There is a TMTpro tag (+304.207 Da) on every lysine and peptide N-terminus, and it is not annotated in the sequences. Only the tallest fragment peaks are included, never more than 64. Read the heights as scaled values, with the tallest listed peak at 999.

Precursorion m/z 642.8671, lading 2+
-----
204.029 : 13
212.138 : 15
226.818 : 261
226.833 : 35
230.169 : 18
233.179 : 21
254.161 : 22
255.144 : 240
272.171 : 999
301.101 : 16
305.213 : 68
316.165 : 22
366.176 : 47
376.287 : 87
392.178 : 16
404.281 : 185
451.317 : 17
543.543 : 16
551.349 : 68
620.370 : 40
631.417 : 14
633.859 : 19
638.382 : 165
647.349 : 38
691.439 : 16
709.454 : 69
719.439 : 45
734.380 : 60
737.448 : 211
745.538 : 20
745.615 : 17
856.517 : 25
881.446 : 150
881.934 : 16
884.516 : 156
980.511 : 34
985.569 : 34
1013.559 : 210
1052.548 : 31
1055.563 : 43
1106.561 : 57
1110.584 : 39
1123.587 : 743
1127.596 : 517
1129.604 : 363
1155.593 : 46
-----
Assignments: 272.17 y2, 255.14 y2-NH3, 737.45 b4, 1013.56 b6, 404.28 b1, 638.38 b3, 884.52 b5, 881.45 y7, 376.29 a1, 709.45 a4, 551.35 b2, 305.21 whole tag, 734.38 y6, 719.44 b4-H2O, 620.37 b3-H2O, 647.35 y5, 985.57 a6, 856.52 a5, 254.16 y2-H2O, 633.86 prec-H2O^2+
Possible identities:
- VFSVFEPR (99%)
PTMs: only the fixed ones | Precursor mass error: -0.2 ppm | Backbone bonds with an ion: 6 of 7 | Taxon: Bdellovibrio bacteriovorus | Neutral mass: 1283.720 Da

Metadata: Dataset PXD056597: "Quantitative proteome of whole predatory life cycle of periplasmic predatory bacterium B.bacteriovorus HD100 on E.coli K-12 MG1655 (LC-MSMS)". Organism(s): Bdellovibrio bacteriovorus HD100. The sample: strain: HD100 and K-12 MG1655; material: cell pellet; genotype: wild type; medium: Ca/HEPES buffer. Peptides were produced with trypsin as the protease. Instrument for these spectra: Orbitrap Fusion Lumos.